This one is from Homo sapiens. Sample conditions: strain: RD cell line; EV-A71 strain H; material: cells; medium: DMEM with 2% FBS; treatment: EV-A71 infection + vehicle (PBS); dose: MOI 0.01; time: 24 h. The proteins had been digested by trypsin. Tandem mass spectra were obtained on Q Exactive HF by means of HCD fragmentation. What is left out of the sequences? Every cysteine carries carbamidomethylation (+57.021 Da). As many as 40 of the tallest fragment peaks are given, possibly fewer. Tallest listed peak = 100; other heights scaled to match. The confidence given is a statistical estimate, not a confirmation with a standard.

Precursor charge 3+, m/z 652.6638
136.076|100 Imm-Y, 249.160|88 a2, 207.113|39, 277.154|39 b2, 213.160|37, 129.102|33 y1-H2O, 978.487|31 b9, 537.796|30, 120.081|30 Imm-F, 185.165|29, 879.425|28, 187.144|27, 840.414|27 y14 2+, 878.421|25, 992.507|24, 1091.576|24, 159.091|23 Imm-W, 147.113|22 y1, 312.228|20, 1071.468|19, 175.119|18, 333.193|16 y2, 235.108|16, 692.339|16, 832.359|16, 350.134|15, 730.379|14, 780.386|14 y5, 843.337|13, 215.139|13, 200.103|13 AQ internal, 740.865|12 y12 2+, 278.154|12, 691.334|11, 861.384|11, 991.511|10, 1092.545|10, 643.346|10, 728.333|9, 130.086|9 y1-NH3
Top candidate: YLAQTSGKEPTWNFWK
Estimated confidence: 90%
Mods: none
Molecular formula: C93H130N22O25
Intensity explained: 48%
Bonds covered: 6 of 15
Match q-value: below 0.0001
Protein match: Glutathione peroxidase 7 (GPX7, Q96SL4)
Taxon: Homo sapiens
Observed mass: 1954.970 Da
Order taken from the database: Y1-L2, A3-Q4, T5-E9, P10-T11, W12-F14